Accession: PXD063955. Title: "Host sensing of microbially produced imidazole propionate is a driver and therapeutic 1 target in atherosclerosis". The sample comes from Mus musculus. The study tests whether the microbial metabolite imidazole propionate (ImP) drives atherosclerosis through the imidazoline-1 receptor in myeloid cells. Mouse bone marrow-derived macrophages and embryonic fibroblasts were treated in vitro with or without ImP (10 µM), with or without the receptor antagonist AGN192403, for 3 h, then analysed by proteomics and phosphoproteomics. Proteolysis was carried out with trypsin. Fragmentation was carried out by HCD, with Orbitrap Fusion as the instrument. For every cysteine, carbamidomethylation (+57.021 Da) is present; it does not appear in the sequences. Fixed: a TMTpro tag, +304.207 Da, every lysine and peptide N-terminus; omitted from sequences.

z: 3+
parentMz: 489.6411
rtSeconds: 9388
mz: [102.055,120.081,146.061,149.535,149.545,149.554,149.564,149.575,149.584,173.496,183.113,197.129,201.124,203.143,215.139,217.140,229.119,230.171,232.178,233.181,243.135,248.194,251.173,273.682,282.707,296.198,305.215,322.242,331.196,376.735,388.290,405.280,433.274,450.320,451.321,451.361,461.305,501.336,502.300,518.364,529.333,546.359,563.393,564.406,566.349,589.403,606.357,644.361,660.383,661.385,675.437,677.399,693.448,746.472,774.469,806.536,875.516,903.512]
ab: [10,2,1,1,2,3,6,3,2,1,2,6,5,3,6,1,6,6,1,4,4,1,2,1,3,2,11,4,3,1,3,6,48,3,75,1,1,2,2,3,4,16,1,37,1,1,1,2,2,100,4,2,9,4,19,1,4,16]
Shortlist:
  QLDIELK (65%)
  QLDLELK (30%)
The sequence fits with Ile and with Leu.
Precursor neutral mass: 1465.901 Da
Peak identities, assuming the first:
immonium E: 102.055
internal LD-CO: 201.124
internal IE-CO: 215.139
internal LD: 229.119
internal IE: 243.135
y2++: 282.707
whole tag: 305.215
a1: 405.280
b1: 433.274
y1: 451.321
a2: 518.364
b2-NH3: 529.333
b2: 546.359
y2: 564.406
b3-NH3: 644.361
b3: 661.385
y3-H2O: 675.437
y3: 693.448
a4: 746.472
b4: 774.469
y4: 806.536
a5: 875.516
b5: 903.512